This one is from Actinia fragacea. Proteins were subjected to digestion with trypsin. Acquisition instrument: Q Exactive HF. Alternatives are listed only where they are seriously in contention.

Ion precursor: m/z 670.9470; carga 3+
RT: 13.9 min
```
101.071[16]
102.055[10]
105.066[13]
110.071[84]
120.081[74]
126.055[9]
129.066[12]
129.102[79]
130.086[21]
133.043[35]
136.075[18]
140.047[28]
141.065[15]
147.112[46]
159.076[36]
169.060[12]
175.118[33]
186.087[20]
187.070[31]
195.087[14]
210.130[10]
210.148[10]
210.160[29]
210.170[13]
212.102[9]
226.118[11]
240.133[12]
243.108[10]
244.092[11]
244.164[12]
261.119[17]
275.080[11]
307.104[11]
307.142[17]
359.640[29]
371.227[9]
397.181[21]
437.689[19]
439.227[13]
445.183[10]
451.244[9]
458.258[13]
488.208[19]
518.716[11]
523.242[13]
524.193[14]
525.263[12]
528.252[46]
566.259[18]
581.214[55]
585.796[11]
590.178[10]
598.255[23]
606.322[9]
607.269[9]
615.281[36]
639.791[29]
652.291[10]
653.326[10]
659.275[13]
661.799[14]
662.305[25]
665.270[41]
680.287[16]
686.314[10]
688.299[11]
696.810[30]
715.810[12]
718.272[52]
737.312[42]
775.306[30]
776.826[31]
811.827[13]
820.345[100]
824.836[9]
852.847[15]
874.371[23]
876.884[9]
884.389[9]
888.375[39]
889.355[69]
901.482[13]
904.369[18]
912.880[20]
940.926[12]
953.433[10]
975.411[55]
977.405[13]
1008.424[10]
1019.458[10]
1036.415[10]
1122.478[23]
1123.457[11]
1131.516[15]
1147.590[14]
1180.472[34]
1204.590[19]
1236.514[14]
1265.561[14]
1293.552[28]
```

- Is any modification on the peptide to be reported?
  Yes, specifically carbamidomethylation on C7, carbamidomethylation on C15 and carbamidomethylation on C17.

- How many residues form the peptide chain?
  The peptide is 18 residues long.

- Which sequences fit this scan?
  RGEGQSC[Carbamidomethyl]NFSGLHGC[Carbamidomethyl]GC[Carbamidomethyl]K
Probability correct: 0.99

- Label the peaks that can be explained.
  y_1 147.112, y_2 307.142, y_4 524.193, y_5 581.214, y_6 718.272, y_6++ 359.640, y_8 888.375, y_9 975.411, y_9++ 488.208, y_10 1122.478, y_11 1236.514, b_5 528.252, b_6 615.281, b_7 775.306, b_8 889.355, b_8++ 445.183, b_9 1036.415, b_9++ 518.716, b_10 1123.457, b_11 1180.472, b_12 1293.552, b_13++ 715.810, b_16++ 852.847, y_1-H2O 129.102, y_1-NH3 130.086, b_6-NH3 598.255, a_9 1008.424, a_12 1265.561, parent-NH3+++ 665.270, int. GE-CO 159.076, int. GE-H2O 169.060, int. GQ 186.087, int. GE 187.070, int. HG 195.087, int. GEG 244.092, int. C[Carbamidomethyl]N 275.080, imm. Q 101.071, imm. E 102.055, imm. H 110.071, imm. F 120.081, imm. C(cam) 133.043

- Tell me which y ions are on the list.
  y1, y2, y4, y5, y6, y8, y9, y10 and y11.